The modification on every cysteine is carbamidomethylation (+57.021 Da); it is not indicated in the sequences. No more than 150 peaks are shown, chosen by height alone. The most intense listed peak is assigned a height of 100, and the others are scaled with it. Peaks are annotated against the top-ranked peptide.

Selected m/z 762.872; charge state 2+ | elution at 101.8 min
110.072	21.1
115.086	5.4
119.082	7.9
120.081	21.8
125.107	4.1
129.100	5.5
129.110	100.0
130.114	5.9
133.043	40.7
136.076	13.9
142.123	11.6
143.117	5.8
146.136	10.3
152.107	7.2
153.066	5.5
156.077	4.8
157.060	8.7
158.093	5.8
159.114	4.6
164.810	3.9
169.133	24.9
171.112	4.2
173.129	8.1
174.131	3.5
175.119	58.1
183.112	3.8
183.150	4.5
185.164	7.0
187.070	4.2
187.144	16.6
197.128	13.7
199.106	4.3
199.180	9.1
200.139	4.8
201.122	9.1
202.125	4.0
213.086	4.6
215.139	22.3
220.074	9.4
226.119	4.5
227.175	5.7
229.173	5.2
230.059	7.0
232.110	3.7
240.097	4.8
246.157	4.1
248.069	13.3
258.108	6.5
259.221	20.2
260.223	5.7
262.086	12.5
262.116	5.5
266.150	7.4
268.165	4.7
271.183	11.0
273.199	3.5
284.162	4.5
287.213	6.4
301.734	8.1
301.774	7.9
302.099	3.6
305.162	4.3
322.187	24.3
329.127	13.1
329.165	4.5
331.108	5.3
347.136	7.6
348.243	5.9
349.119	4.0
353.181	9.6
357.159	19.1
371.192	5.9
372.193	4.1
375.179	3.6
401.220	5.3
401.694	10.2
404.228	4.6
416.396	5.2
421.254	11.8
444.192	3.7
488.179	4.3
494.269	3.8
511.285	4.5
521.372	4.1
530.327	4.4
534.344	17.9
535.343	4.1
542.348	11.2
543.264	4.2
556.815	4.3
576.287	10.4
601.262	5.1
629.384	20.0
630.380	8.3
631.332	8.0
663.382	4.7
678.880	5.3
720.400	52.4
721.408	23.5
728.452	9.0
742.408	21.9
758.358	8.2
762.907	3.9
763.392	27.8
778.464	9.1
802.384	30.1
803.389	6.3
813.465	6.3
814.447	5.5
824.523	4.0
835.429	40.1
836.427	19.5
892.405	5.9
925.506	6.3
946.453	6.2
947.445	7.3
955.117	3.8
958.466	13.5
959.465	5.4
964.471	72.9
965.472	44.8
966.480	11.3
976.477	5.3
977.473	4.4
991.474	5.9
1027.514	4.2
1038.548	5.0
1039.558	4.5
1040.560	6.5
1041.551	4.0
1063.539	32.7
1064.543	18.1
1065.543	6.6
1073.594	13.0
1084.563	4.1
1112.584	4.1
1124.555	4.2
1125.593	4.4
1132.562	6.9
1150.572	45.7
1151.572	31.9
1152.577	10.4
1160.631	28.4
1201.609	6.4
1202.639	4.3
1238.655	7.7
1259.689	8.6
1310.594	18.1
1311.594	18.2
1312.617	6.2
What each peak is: 175.119 y1 +R | 322.187 y2 +F | 421.254 y3 +V | 534.344 y4 +L | 663.382 y5 +E | 720.400 y6 +G | 835.429 y7 +D | 964.471 y8 +E | 1063.539 y9 +V | 1150.572 y10 +S | 1310.594 y11 +C | 215.139 b2 +LT | 158.093 y1-NH3 | 305.162 y2-NH3 | 404.228 y3-NH3 | 946.453 y8-H2O | 947.445 y8-NH3 | 1132.562 y10-H2O | 197.128 b2-H2O | 357.159 b3-H2O | 444.192 b4-H2O | 543.264 b5-H2O | 187.144 a2 | 302.099 internal-EDG | 329.127 internal-CSV-H2O | 331.108 internal-TCS-H2O | 347.136 internal-CSV | 349.119 internal-TCS | 120.081 imm(F) | 133.043 imm(C(cam)) | 535.343 y4 iso1 | 721.408 y6 iso1 | 836.427 y7 iso1 | 965.472 y8 iso1 | 966.480 y8 iso2 | 1064.543 y9 iso1 | 1065.543 y9 iso2 | 1151.572 y10 iso1 | 1152.577 y10 iso2 | 1311.594 y11 iso1
Best hit: LTCSVEDGELVFR (confident, 99%)
Mods: only the fixed ones
Monoisotopic mass: 1523.7290 Da
Bonds covered: 11 of 12
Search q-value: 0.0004
Organism: Homo sapiens
Termini: one end was not made by the enzyme
Order not shown by the fragments: L1-T2

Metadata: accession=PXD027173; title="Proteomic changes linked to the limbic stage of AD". In terms of species, the sample is from Homo sapiens. Sample conditions: material: brain tissue, entorhinal cortex; clinical group: Alzheimer's disease (Braak stage III-IV); extract: NAS-d3 chemical acetylation, unenriched peptides (global proteome and acetylome). The protein sample was treated with trypsin for digestion. The measurements used Q Exactive HF as the mass spectrometer and HCD for fragmentation.